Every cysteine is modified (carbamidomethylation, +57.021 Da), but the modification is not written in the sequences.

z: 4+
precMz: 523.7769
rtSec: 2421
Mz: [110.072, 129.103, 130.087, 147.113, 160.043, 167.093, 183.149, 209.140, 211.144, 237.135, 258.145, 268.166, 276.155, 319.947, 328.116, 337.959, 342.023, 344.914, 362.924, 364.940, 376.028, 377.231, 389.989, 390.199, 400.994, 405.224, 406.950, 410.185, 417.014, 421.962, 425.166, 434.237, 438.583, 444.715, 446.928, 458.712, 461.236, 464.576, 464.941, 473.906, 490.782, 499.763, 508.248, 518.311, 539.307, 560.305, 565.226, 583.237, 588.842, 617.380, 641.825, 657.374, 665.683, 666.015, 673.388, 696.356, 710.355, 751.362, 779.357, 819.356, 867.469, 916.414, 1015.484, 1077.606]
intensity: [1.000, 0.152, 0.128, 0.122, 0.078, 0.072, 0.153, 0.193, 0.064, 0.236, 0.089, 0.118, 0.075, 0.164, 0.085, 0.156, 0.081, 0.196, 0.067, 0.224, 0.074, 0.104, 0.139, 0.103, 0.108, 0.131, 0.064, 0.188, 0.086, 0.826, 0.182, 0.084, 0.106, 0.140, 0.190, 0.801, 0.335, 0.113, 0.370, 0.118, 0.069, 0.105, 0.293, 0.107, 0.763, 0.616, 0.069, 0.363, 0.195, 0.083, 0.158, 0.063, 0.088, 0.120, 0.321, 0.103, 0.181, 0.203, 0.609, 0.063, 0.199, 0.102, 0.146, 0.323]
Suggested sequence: PPDDTGPVHVPLGHIVANEK (prob. 0.99)
Mods: none
Calculated mass: 2091.0749 Da
Share of listed intensity explained: 72%
Backbone bonds with an ion: 15 of 19
Protein match: Fanconi anemia core complex-associated protein 24 (FAAP24, Q9BTP7)
Location: 5-24
Protein's organism: Homo sapiens
Identified fragments: [(110.072, "immonium H"), (129.103, "y1-H2O"), (130.087, "y1-NH3"), (147.113, "y1"), (183.149, "PL-CO internal"), (209.140, "VH-CO internal"), (211.144, "PL internal"), (237.135, "VH internal"), (258.145, "y2-H2O"), (268.166, "PLG internal"), (276.155, "y2"), (328.116, "PDD internal"), (390.199, "y3"), (405.224, "PLGH internal"), (425.166, "b4"), (434.237, "y8 2+"), (438.583, "y12 3+"), (458.712, "b9 2+"), (461.236, "y4"), (473.906, "b14 3+"), (490.782, "y9 2+"), (508.248, "b10 2+"), (518.311, "PLGHI internal"), (539.307, "y10 2+"), (560.305, "y5"), (565.226, "b6-H2O"), (583.237, "b6"), (588.842, "y11 2+"), (617.380, "PLGHIV internal"), (641.825, "b13 2+"), (657.374, "y12 2+"), (665.683, "y19 3+"), (666.015, "y19 3+ isotope"), (673.388, "y6"), (710.355, "b14 2+"), (751.362, "a8"), (779.357, "b8"), (867.469, "y8"), (916.414, "b9"), (1015.484, "b10"), (1077.606, "y10")]

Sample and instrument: The biological source of the sample is Homo sapiens. The data were collected using HCD fragmentation.